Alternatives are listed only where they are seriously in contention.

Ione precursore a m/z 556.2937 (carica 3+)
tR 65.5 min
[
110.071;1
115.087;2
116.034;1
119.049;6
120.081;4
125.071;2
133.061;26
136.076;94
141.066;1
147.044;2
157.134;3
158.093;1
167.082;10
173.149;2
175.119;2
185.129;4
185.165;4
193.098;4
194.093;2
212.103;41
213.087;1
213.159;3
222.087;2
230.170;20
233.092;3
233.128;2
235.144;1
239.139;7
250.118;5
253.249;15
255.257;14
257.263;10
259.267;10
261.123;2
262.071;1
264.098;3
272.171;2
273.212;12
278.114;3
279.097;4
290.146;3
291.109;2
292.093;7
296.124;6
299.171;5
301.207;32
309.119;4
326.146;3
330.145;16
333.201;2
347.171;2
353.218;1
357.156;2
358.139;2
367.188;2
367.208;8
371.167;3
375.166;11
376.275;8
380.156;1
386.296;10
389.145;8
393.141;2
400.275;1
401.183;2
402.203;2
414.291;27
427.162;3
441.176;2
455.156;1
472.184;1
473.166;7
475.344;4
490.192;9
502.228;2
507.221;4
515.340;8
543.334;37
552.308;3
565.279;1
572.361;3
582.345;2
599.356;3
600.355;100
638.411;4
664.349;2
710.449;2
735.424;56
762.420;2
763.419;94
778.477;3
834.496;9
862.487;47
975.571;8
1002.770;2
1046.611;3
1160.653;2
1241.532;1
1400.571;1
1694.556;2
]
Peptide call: [TMT6plex]-AIEGYVLANPNYN 99%
Modified residues: a TMT 6/10/11-plex tag on the N-terminus
Chemical formula: C73[13C]4H116N17[15N]O23
Precursor error: +1.6 ppm
Matched intensity: 74%
Bond coverage: 11 of 12
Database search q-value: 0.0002
Assignments: 116.034 = y1-NH3, 133.061 = y1, 136.076 = Y immonium, 157.134 = int. LA-CO, 185.129 = int. LA, 185.165 = int. VL-CO, 212.103 = int. NP, 213.159 = int. VL, 230.170 = intact tag, 273.212 = a1, 278.114 = y2-H2O, 279.097 = y2-NH3, 296.124 = y2, 299.171 = int. LAN, 301.207 = b1, 326.146 = int. NPN, 375.166 = int. PNY, 386.296 = a2, 393.141 = y3-NH3, 414.291 = b2, 490.192 = y4-NH3, 507.221 = y4, 515.340 = a3, 543.334 = b3, 572.361 = a4, 582.345 = b4-H2O, 600.355 = b4, 735.424 = a5, 763.419 = b5, 834.496 = a6, 862.487 = b6, 975.571 = b7, 1046.611 = b8, 1160.653 = b9

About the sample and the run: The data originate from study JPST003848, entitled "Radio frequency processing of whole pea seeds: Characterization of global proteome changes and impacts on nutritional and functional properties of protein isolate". Species: Lathyrus oleraceus subsp. oleraceus. Sample conditions: material: seed protein isolate. For digestion, trypsin was used. Source instrument: Q Exactive.